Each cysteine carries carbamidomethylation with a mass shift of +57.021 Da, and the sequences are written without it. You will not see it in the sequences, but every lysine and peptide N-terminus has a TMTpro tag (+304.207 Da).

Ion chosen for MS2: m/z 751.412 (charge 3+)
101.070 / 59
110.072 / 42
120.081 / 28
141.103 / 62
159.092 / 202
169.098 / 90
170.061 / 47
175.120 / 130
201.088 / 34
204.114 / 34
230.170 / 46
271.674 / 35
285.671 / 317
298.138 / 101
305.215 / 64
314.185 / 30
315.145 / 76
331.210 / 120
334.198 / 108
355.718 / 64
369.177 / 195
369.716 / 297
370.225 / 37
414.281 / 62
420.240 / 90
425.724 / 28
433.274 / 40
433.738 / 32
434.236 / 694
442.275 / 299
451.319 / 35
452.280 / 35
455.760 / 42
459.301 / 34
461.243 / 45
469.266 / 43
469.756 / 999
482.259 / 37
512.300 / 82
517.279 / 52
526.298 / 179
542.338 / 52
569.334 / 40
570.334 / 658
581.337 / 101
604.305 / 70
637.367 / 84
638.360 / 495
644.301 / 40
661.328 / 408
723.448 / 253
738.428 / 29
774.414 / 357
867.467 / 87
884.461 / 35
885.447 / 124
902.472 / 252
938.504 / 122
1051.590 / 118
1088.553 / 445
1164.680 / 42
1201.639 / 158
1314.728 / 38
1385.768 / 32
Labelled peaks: 175.120: y1 | 331.210: y3 | 517.279: y5 | 604.305: y6 | 661.328: y7 | 774.414: y8 | 902.472: y9 | 1088.553: y10 | 1201.639: y11 | 1314.728: y12 | 1385.768: y13 | 442.275: b1 | 570.334: b2 | 285.671: b2(2+) | 334.198: b3(2+) | 738.428: b4 | 369.716: b4(2+) | 867.467: b5 | 434.236: b5(2+) | 938.504: b6 | 469.756: b6(2+) | 1051.590: b7 | 526.298: b7(2+) | 1164.680: b8 | 314.185: y3-NH3 | 644.301: y7-NH3 | 884.461: y9-H2O | 885.447: y9-NH3 | 425.724: b5-NH3(2+) | 461.243: b6-NH3(2+) | 414.281: a1 | 542.338: a2 | 141.103: internal PA-CO | 169.098: internal PA | 201.088: internal AE | 315.145: internal WQ | 369.177: internal PAEA | 101.070: imm(Q) | 110.072: imm(H) | 159.092: imm(W) | 305.215: cleaved tag
What it could be:
#1 HQPAEALIWQIGSGEGVR	99%
Mods: only the fixed ones | Monoisotopic mass: 2251.2034 Da | Explained intensity: 80% | Cleavages seen: 15 of 17 | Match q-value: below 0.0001 | Protein match: Kinase suppressor of Ras 1 (Ksr1, Q61097) | Taxon: Mus musculus | Observed mass: 2251.214 Da | Order not shown by the fragments: G14-E15, G16-V17

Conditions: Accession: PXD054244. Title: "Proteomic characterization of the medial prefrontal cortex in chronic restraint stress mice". The sample was prepared from Mus musculus. Sample conditions: material: medial prefrontal cortex. Enzymatic digestion was performed using trypsin. Instrument of acquisition: Orbitrap Fusion Lumos.